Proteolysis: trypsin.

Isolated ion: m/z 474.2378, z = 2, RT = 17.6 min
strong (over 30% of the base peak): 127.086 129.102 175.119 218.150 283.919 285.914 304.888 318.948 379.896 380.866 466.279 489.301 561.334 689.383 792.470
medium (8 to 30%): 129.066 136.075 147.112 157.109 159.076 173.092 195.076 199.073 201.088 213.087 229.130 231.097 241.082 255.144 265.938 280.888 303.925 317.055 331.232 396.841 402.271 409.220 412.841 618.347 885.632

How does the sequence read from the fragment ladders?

For precursor m/z 474.2378 and charge 2+: neutral mass 946.461 Da.

y ions: C-terminus first, starting mass water plus a proton (19.018):
y1 147.112: +128.094 = K
y2 218.150: +71.038 = A
y3 331.232: +113.082 = L/I
y4 402.271: +71.039 = A
y5 489.301: +87.030 = S
y6 618.347: +129.046 = E
y7 689.383: +71.036 = A
Interval from the last y ion to the full peptide (MH+): 258.09 = tentatively E + E

Together the steps give {258.09}AESALAK, with each open stretch written as its mass. I and L are not distinguished.

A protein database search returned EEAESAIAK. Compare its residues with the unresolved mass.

The gap of 258.09 is EE, calculated 258.085.
Whole peptide: calculated 946.461 Da, measured 946.461.

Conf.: near certain, 99%
Fragment matches:
129.102	y1-H2O
147.112	y1
218.150	y2
231.097	a2
241.082	b2-H2O
331.232	y3
402.271	y4
489.301	y5
618.347	y6
689.383	y7